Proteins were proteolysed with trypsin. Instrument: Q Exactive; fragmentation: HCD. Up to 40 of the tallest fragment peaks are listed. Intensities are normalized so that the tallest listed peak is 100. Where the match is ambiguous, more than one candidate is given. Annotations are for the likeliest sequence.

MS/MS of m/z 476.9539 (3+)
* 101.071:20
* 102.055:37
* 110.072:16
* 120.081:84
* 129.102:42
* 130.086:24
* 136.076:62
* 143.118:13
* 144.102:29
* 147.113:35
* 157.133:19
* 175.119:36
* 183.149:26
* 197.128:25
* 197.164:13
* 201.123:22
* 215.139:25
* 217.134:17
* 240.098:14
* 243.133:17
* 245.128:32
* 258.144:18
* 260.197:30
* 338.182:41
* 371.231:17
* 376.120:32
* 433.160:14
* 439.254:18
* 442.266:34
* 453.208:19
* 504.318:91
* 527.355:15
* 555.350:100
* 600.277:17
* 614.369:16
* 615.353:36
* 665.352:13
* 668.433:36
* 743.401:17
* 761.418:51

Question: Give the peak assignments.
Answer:
147.11: y1
260.20: y2
504.32: y4
761.42: y6
258.14: b2
371.23: b3
442.27: b4
555.35: b5
668.43: b6
129.10: y1-H2O
130.09: y1-NH3
615.35: y5-NH3
743.40: y6-H2O
527.36: a5
215.14: EL-CO internal
217.13: PF-CO internal
243.13: EL internal
245.13: PF internal
101.07: immonium Q
102.06: immonium E
120.08: immonium F

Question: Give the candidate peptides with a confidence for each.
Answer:
* KELALLEQPFIK: very high, 99%

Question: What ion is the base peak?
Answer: Peak m/z 555.350 -> b5: the first 5 residues (KELAL), charge 1+.